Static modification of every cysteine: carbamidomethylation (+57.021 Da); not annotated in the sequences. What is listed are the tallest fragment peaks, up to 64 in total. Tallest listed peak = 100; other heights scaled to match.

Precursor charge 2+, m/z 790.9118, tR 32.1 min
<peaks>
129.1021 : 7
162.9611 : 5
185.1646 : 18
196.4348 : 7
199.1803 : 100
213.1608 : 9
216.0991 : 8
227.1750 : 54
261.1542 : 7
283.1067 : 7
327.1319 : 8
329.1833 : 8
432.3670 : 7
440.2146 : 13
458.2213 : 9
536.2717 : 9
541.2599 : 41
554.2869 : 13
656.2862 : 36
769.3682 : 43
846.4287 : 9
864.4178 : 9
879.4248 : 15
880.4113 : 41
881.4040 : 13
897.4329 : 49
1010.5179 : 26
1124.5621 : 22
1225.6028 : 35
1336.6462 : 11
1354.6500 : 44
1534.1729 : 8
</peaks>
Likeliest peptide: LLETNIQLDGSSYK
P(correct): 99%
Molecular formula: C69H113N17O25
Mass error: -0.2 ppm
Explained intensity: 83%
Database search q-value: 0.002
Measured neutral mass: 1579.809 Da
Explained peaks: y1-H2O+ at 129.1021; a2+ at 199.1803; internal TN at 216.0991; b2+ at 227.1750; internal TNI at 329.1833; y8-H2O++ at 440.2146; internal LETN at 458.2213; y5+ at 541.2599; b5-NH3+ at 554.2869; y6+ at 656.2862; y7+ at 769.3682; y8-H2O+ at 879.4248; y8-NH3+ at 880.4113; y8+ at 897.4329; y9+ at 1010.5179; y10+ at 1124.5621; y11+ at 1225.6028; y12-H2O+ at 1336.6462; y12+ at 1354.6500

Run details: Digest: trypsin. Acquired on Q Exactive HF with HCD.